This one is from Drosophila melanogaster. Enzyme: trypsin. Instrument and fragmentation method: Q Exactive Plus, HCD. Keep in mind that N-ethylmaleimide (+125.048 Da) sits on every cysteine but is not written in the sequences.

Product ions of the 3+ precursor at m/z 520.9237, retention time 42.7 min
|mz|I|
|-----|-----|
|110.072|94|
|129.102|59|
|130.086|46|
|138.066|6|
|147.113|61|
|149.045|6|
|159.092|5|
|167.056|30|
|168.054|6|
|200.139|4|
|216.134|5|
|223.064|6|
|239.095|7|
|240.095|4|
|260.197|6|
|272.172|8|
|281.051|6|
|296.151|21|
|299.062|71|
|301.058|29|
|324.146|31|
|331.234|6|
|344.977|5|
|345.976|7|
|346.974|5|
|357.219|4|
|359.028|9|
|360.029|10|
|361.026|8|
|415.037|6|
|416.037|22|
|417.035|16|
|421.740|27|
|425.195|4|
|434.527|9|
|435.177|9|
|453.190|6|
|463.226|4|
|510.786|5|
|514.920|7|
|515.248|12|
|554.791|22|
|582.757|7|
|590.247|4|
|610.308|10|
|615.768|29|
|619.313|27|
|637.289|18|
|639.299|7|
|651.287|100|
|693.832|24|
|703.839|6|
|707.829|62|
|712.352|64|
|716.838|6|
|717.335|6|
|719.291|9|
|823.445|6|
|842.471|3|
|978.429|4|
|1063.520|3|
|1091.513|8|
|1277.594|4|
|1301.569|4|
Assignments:
- 147.113: y1
- 260.197: y2
- 331.234: y3
- 357.219: y6++
- 842.471: y7
- 421.740: y7++
- 554.791: y9++
- 619.313: y10++
- 712.352: y11++
- 324.146: b2
- 453.190: b3
- 590.247: b4
- 719.291: b5
- 615.768: b9++
- 1301.569: b10
- 651.287: b10++
- 707.829: b11++
- 129.102: y1-H2O
- 130.086: y1-NH3
- 610.308: y10-H2O++
- 703.839: y11-NH3++
- 435.177: b3-H2O
- 296.151: a2
- 425.195: a3
- 514.920: prec-H2O+++
- 515.248: prec-NH3+++
- 110.072: immonium H
- 159.092: immonium W
Top candidate: HWEHEERPEAIK
ID confidence: confident
Mods: none
Molecular formula: C69H101N21O21
Calculated mass: 1559.7481 Da
Bond coverage: 9 of 11
Observed mass: 1559.749 Da